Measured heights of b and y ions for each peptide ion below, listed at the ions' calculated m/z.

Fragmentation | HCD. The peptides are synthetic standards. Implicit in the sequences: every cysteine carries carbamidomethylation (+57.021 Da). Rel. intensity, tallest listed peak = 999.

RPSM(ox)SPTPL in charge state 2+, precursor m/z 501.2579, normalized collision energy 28
[132.102, 3] [y1], [229.155, 999] [y2], [254.161, 12] [b2], [288.134, 7] [b5 2+], [330.202, 5] [y3], [336.660, 9] [b6 2+]
[341.193, 3] [b3], [387.184, 38] [b7 2+], [427.255, 5] [y4], [435.711, 19] [b8 2+], [488.229, 16] [b4], [514.287, 3] [y5]
[575.261, 79] [b5], [672.313, 4] [b6], [773.361, 834] [b7]

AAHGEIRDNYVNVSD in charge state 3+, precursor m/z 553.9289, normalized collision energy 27
[134.045, 205] [y1], [143.081, 22] [b2], [221.077, 301] [y2], [280.140, 46] [b3], [320.145, 22] [y3], [482.733, 68] [b9 2+]
[564.265, 351] [b10 2+], [613.799, 281] [b11 2+], [662.312, 49] [y11 2+], [670.821, 999] [b12 2+], [720.355, 208] [b13 2+], [763.871, 62] [b14 2+]
[1127.523, 20] [b10], [1226.591, 21] [b11], [1340.634, 30] [b12]

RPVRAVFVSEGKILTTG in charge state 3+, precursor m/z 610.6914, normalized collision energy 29
[177.087, 198] [y2], [278.135, 172] [y3], [571.327, 215] [b10 2+], [599.838, 215] [b11 2+], [663.886, 999] [b12 2+], [720.428, 814] [b13 2+]
[776.970, 474] [b14 2+], [827.494, 108] [b15 2+], [837.483, 111] [y16 2+]

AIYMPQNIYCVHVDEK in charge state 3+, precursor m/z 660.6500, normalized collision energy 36
[147.113, 159] [y1], [185.128, 818] [b2], [276.155, 312] [y2], [348.192, 713] [b3], [391.182, 499] [y3], [490.251, 167] [y4]
[627.310, 781] [y5], [726.378, 133] [y6], [751.359, 510] [y12 2+], [886.409, 576] [y7], [1049.472, 999] [y8], [1162.556, 167] [y9]
[1276.599, 631] [y10]

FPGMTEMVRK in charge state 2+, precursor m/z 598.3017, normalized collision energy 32
[147.113, 146] [y1], [245.128, 79] [b2], [302.150, 95] [b3], [303.214, 31] [y2], [382.210, 11] [y6 2+], [402.282, 20] [y3]
[433.190, 18] [b4], [447.730, 26] [y7 2+], [476.241, 83] [y8 2+], [524.768, 999] [y9 2+], [533.323, 77] [y4], [662.365, 72] [y5]
[763.413, 244] [y6], [894.454, 66] [y7], [951.475, 425] [y8], [1048.528, 92] [y9], [1049.491, 47] [b9]

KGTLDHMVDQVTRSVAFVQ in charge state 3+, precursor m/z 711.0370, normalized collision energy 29
[147.076, 999] [y1], [246.145, 268] [y2], [326.674, 18] [b6 2+], [392.195, 37] [b7 2+], [393.213, 23] [y3], [441.729, 32] [b8 2+]
[464.250, 12] [y4], [499.242, 42] [b9 2+], [515.282, 64] [b5], [563.271, 58] [b10 2+], [612.806, 30] [b11 2+], [652.341, 56] [b6]
[741.380, 34] [b13 2+], [783.382, 39] [b7], [784.896, 51] [b14 2+], [834.430, 116] [b15 2+], [869.949, 600] [b16 2+], [882.450, 23] [b8]
[907.500, 41] [y8], [943.483, 952] [b17 2+], [993.017, 499] [b18 2+], [997.477, 30] [b9], [1006.568, 18] [y9], [1249.654, 45] [y11]

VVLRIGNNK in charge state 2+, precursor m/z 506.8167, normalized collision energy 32
[147.113, 248] [y1], [199.144, 447] [b2], [261.156, 142] [y2], [312.228, 25] [b3], [351.206, 10] [y6 2+], [375.199, 38] [y3]
[407.748, 179] [y7 2+], [432.220, 120] [y4], [433.764, 12] [b8 2+], [457.283, 380] [y8 2+], [468.329, 243] [b4], [545.304, 132] [y5]
[581.413, 82] [b5], [638.435, 90] [b6], [701.405, 170] [y6], [752.478, 407] [b7], [814.489, 999] [y7], [866.521, 376] [b8]
[913.558, 234] [y8]

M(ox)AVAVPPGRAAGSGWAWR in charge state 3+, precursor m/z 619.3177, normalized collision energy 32
[175.119, 85] [y1], [219.080, 227] [b2], [318.148, 298] [b3], [361.198, 9] [y2], [389.185, 148] [b4], [488.254, 21] [b5]
[559.286, 7] [y10 2+], [591.308, 7] [b13 2+], [619.819, 105] [b14 2+], [636.323, 54] [y12 2+], [675.336, 8] [y5], [684.850, 999] [y13 2+]
[734.384, 265] [y14 2+], [769.902, 673] [y15 2+], [819.437, 308] [y16 2+], [854.955, 58] [y17 2+], [890.427, 12] [y8], [961.464, 17] [y9]

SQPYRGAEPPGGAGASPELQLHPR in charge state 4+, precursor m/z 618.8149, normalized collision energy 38
[175.119, 193] [y1], [205.119, 46] [y3 2+], [216.098, 843] [b2], [261.661, 22] [y4 2+], [272.172, 999] [y2], [313.151, 18] [b3]
[325.690, 15] [y5 2+], [330.522, 13] [y8 3+], [380.690, 4] [b7 2+], [382.232, 70] [y6 2+], [383.212, 67] [y10 3+], [409.231, 476] [y3]
[445.212, 8] [b8 2+], [446.754, 15] [y7 2+], [493.738, 17] [b9 2+], [495.280, 375] [y8 2+], [522.315, 378] [y4], [528.615, 59] [y16 3+]
[538.796, 112] [y9 2+], [542.265, 20] [b10 2+], [574.315, 11] [y10 2+], [599.286, 14] [b12 2+], [602.825, 22] [y11 2+], [632.315, 24] [b5]
[634.805, 42] [b13 2+], [638.344, 9] [y12 2+], [650.373, 321] [y5], [663.315, 8] [b14 2+], [666.855, 10] [y13 2+], [689.337, 8] [b6]
[695.365, 26] [y14 2+], [734.363, 5] [b22 3+], [743.892, 94] [y15 2+], [760.374, 50] [b7], [763.457, 280] [y6], [792.418, 81] [y16 2+]
[889.416, 461] [b8], [892.500, 111] [y7], [986.469, 25] [b9], [989.553, 575] [y8], [1076.585, 214] [y9], [1147.622, 51] [y10]
[1204.643, 98] [y11], [1268.602, 32] [b13], [1275.680, 16] [y12], [1332.702, 18] [y13], [1389.723, 45] [y14], [1486.776, 19] [y15]

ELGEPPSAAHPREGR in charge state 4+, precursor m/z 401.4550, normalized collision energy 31
[175.119, 39] [y1], [181.095, 26] [y3 2+], [232.140, 62] [y2], [243.134, 15] [b2], [251.137, 4] [y6 3+], [300.155, 12] [b3]
[307.672, 52] [y5 2+], [359.856, 236] [y10 3+], [361.183, 12] [y3], [376.202, 41] [y6 2+], [392.207, 447] [y11 3+], [411.720, 55] [y7 2+]
[447.239, 151] [y8 2+], [490.755, 450] [y9 2+], [526.251, 12] [b5], [539.281, 999] [y10 2+], [587.807, 174] [y11 2+], [614.337, 40] [y5]
[751.396, 5] [y6], [980.502, 4] [y9]

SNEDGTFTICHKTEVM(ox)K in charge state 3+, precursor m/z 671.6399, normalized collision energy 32
[147.113, 316] [y1], [202.082, 999] [b2], [294.148, 226] [y2], [331.125, 129] [b3], [393.217, 90] [y3], [524.749, 277] [y8 2+]
[581.291, 267] [y9 2+], [623.307, 131] [y5], [631.815, 231] [y10 2+], [705.349, 681] [y11 2+], [755.873, 255] [y12 2+], [784.384, 951] [y13 2+]
[841.897, 624] [y14 2+], [906.419, 546] [y15 2+], [1048.491, 250] [y8]

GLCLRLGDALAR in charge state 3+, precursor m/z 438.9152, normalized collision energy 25
[171.113, 45] [b2], [175.119, 11] [y1], [180.124, 2] [y3 2+], [215.642, 2] [y4 2+], [246.156, 18] [y2], [273.156, 2] [y5 2+]
[300.668, 7] [b5 2+], [331.143, 20] [b3], [357.210, 3] [b6 2+], [359.240, 18] [y3], [430.277, 44] [y4], [436.259, 48] [y8 2+]
[443.234, 1] [b8 2+], [444.228, 1] [b4], [478.753, 1] [b9 2+], [492.801, 214] [y9 2+], [545.304, 14] [y5], [572.816, 999] [y10 2+]
[600.329, 15] [b5], [602.326, 25] [y6], [629.358, 3] [y11 2+], [713.413, 1] [b6], [770.434, 2] [b7], [885.461, 2] [b8]
[956.498, 3] [b9]

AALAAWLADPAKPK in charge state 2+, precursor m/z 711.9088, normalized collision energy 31
[143.081, 76] [b2], [147.113, 61] [y1], [244.166, 578] [y2], [256.166, 644] [b3], [327.203, 551] [b4], [372.261, 91] [y3]
[398.240, 432] [b5], [443.298, 10] [y4], [513.293, 199] [y9 2+], [540.350, 999] [y5], [548.811, 94] [y10 2+], [584.319, 509] [b6]
[584.330, 509] [y11 2+], [640.872, 113] [y12 2+], [655.377, 240] [y6], [676.390, 35] [y13 2+], [697.403, 173] [b7], [726.414, 669] [y7]
[768.440, 69] [b8], [839.499, 588] [y8], [883.467, 101] [b9], [1025.578, 660] [y9], [1051.557, 14] [b11], [1096.615, 394] [y10]
[1167.652, 210] [y11], [1179.652, 23] [b12], [1280.736, 22] [y12]

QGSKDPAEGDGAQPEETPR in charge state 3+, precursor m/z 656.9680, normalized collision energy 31
[175.119, 11] [y1], [186.087, 12] [b2], [272.172, 51] [y2], [273.119, 12] [b3], [307.151, 8] [b6 2+], [342.669, 4] [b7 2+]
[364.682, 296] [y6 2+], [373.219, 64] [y3], [407.190, 15] [b8 2+], [428.712, 4] [y7 2+], [435.701, 7] [b9 2+], [493.215, 12] [b10 2+]
[502.262, 81] [y4], [516.241, 18] [b5], [521.725, 62] [b11 2+], [557.244, 61] [b12 2+], [613.294, 26] [b6], [621.273, 17] [b13 2+]
[631.305, 73] [y5], [684.331, 40] [b7], [727.331, 12] [y14 2+], [728.357, 999] [y6], [813.374, 34] [b8], [856.416, 107] [y7]
[870.395, 12] [b9], [927.453, 23] [y8], [984.474, 32] [y9], [1042.444, 16] [b11], [1099.501, 8] [y10], [1113.481, 49] [b12]
[1156.523, 18] [y11], [1241.539, 17] [b13]